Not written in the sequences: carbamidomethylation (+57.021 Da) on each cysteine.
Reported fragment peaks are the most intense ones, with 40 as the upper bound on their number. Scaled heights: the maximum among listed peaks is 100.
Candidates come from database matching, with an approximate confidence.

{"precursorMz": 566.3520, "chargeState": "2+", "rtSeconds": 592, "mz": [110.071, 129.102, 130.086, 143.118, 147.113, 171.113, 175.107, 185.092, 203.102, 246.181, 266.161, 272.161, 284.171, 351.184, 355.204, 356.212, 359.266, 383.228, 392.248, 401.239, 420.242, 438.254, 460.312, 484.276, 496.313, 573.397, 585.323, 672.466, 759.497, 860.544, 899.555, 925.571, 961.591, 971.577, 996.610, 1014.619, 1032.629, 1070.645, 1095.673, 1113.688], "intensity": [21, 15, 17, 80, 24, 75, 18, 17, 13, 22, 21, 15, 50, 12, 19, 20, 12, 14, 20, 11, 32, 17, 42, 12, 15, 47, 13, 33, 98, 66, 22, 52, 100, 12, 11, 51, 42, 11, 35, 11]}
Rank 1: VATTSVITIVK
Probability correct: 0.99
PTMs: none | Molecular formula: C51H94N12O16 | Bonds covered: 10 of 10 | Measured neutral mass: 1130.689 Da | Stretches of unproven order: none
Peak identities: {"129.102": "y1-H2O", "130.086": "y1-NH3", "143.118": "a2", "147.113": "y1", "171.113": "b2", "175.107": "int. TT-CO", "185.092": "int. TT-H2O", "203.102": "int. TT", "246.181": "y2", "272.161": "b3", "359.266": "y3", "401.239": "int. TSVI", "460.312": "y4", "573.397": "y5", "672.466": "y6", "759.497": "y7", "860.544": "y8", "961.591": "y9", "1014.619": "y10-H2O", "1032.629": "y10"}

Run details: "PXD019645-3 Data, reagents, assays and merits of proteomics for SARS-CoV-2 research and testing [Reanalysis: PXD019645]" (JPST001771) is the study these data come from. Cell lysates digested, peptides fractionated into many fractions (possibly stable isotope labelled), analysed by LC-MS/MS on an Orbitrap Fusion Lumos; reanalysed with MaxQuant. Conditions of this sample: material: cells. Digestion enzyme: trypsin. Spectrometer: Orbitrap Fusion Lumos.